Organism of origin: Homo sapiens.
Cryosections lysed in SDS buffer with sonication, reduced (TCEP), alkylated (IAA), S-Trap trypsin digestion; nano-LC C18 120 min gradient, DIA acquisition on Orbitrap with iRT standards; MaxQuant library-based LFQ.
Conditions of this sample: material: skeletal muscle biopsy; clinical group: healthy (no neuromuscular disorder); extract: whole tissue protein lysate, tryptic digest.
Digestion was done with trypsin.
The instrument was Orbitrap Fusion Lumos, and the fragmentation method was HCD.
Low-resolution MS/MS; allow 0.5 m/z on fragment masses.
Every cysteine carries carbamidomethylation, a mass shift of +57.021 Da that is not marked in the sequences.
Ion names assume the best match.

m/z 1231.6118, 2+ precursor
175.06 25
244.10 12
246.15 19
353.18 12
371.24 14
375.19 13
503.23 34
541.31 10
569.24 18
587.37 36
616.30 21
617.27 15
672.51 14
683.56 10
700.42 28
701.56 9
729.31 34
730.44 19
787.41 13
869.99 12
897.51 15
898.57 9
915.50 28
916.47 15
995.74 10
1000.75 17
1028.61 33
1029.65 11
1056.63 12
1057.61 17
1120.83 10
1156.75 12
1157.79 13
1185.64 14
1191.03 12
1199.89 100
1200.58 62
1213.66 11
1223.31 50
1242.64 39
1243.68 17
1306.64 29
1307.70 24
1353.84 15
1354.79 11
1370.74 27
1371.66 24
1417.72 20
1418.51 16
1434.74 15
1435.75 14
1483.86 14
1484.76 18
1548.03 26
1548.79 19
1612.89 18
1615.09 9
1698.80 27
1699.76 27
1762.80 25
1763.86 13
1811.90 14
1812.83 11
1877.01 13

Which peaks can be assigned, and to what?
175.06: y1 | 246.15: y2 | 375.19: y3 | 503.23: y4 | 616.30: y5 | 729.31: y6 | 1306.64: y11 | 1434.74: y12 | 1762.80: y15 | 371.24: b3 | 587.37: b5 | 700.42: b6 | 787.41: b7 | 915.50: b8 | 1028.61: b9 | 1156.75: b10 | 1213.66: b11 | 1417.72: y12-NH3 | 353.18: b3-H2O | 569.24: b5-H2O | 897.51: b8-H2O | 1185.64: a11 | 701.56: b6 M+1 | 730.44: y6 M+1 | 898.57: b8-H2O M+1 | 916.47: b8 M+1 | 1029.65: b9 M+1 | 1307.70: y11 M+1 | 1435.75: y12 M+1 | 1763.86: y15 M+1

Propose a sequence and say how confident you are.
KLETDISQIQGEM[Oxidation]EDIIQEAR, 0.99

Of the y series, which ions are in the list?
y1, y2, y3, y4, y5, y6, y11, y12 and y15.

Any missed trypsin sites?
1 missed: after K1.

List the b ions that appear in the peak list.
b3, b5, b6, b7, b8, b9, b10 and b11.